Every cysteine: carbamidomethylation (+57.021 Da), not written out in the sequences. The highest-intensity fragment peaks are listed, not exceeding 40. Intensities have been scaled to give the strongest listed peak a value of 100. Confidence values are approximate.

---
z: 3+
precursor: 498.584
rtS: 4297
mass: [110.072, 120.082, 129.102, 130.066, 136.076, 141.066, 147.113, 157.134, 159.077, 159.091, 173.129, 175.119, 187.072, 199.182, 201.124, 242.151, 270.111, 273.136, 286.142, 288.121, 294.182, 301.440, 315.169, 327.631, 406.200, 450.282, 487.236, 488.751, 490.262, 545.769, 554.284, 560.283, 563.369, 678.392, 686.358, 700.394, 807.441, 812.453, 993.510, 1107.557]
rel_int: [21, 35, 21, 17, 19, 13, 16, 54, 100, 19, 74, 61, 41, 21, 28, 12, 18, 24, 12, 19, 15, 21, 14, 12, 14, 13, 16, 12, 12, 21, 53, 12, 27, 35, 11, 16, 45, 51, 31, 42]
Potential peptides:
1) DATVNWEDLFKR (99%)
Modifications: none | Monoisotopic mass: 1492.7310 Da | Share of listed intensity explained: 63% | Cleavages seen: 9 of 11 | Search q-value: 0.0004 | Protein match: Uncharacterized protein isoform X1 (LOC101882795, A0AC58HXM7) | Order not shown by the fragments: D1-A2, F10-K11
Assigned peaks: a2 (159.077), internal-TV-CO (173.129), y1 (175.119), y8^2+ (554.284), y6 (807.441), y8 (1107.557), b2 (187.072), y5 (678.392), immonium F (120.082), y7 (993.510), internal-TV (201.124), y4 (563.369), y8-NH3^2+ (545.769), b3 (288.121), immonium W (159.091), b3-H2O (270.111), internal-TVN (315.169), y3 (450.282), y7-NH3^2+ (488.751)

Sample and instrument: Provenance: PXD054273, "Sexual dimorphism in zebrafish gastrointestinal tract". Organism of origin: Danio rerio. The sample: material: gastrointestinal tract. Proteins were proteolysed with trypsin. Fragmentation: HCD; instrument: Q Exactive HF.